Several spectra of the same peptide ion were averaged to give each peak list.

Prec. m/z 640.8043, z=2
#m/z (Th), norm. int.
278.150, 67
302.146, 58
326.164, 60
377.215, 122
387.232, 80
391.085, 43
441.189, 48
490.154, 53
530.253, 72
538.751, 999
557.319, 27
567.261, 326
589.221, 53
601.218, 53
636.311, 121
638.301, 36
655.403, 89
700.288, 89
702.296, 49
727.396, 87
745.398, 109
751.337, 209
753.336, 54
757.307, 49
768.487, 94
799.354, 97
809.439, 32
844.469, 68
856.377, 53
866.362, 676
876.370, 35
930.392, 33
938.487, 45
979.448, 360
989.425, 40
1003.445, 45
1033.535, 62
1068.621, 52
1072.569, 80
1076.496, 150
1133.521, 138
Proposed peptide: FGPLDDC[+57.0215]VVMK [near certain, 99%]
Elemental formula: C56H89N13O17S2
Theoretical neutral mass: 1279.5941 Da
Bonds covered: 8 of 10
Stretches of unproven order: C7-V8, M10-K11
Assigned peaks: 278.150 is y2, 377.215 is y3, 636.311 is y5, 751.337 is y6, 866.362 is y7, 979.448 is y8, 1076.496 is y9, 538.751 is y9++, 1133.521 is y10, 567.261 is y10++, 302.146 is b3, 530.253 is b5, 1003.445 is b9, 326.164 is internal-PLD, 391.085 is internal-DDC[+57.0215], 441.189 is internal-PLDD, 490.154 is internal-DDC[+57.0215]V, 601.218 is internal-PLDDC[+57.0215], 700.288 is internal-PLDDC[+57.0215]V

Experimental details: The sample was taken from Zea mays. The fragments were produced by CID.